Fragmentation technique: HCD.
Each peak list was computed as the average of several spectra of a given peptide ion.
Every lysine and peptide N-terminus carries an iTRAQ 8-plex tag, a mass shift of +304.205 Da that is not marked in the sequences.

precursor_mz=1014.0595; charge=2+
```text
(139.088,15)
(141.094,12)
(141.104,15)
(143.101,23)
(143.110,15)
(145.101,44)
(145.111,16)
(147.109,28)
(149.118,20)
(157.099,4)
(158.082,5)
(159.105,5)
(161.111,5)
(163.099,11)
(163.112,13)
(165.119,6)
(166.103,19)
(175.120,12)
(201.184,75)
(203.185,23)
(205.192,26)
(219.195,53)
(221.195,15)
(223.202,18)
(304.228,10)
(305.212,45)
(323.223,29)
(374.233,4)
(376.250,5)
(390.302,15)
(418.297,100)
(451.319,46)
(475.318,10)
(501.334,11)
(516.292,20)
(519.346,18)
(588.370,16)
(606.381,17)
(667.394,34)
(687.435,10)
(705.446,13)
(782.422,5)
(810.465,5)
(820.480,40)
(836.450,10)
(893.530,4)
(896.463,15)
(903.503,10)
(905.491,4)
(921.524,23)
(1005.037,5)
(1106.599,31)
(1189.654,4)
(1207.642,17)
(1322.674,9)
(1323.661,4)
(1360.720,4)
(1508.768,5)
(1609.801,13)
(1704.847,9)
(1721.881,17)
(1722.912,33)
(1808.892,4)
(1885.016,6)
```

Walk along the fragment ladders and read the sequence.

The precursor has m/z 1014.0595 and charge 2+, which gives a neutral mass of 2026.104 Da.

The y ladder begins at 19.018 (water plus a proton) and is read from the C-terminus:
y1 451.319: +432.301 = K(+304.21)
y3 667.394: +216.075 = a gap, perhaps C + L/I, or D + T, or E + S
y4 782.422: +115.028 = D
y? 896.463: +114.041 = possibly N, or G + G
y? 1106.599: +210.136 = a gap, perhaps L/I + P
y? 1207.642: +101.043 = T
y? 1322.674: +115.032 = D
y? 1508.768: +186.094 = a gap, perhaps W, or S + V
y? 1609.801: +101.033 = T
Taking the last y ion from MH+ leaves 417.31 = L/I with the terminal +304.21

b ions: N-terminus first, starting mass one proton (1.007):
b1 418.297: +417.290 = L/I with the terminal +304.21
b2 519.346: +101.049 = T
b3 606.381: +87.035 = S
b4 705.446: +99.065 = V
b5 820.480: +115.034 = D
b6 921.524: +101.044 = T
b? 1360.720: +439.196 = unidentified residues
Final b -> MH+ less water: 648.38 = unidentified residues

Partial sequence: LTSVDT<210.136><114.041>D<216.075>K. Any L could be I.

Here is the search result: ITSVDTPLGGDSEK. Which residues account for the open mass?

Gap 210.136 -> PL (210.137)
Gap 114.041 -> GG (114.043)
Gap 216.075 -> SE (216.075)
Calculated mass 2026.104 Da; observed 2026.104 Da.

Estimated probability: 0.99
Peak labels: y1 (451.319), y3 (667.394), y4 (782.422), y6 (896.463), y8 (1106.599), y9 (1207.642), y10 (1322.674), y12 (1508.768), y13 (1609.801), b1 (418.297), b2 (519.346), b3 (606.381), b4 (705.446), b5 (820.480), b6 (921.524), b11 (1360.720), y9-H2O (1189.654), b2-H2O (501.334), b3-H2O (588.370), b4-H2O (687.435), b6-H2O (903.503), a1 (390.302), a6 (893.530), intact tag (305.212), y10 13C (1323.661)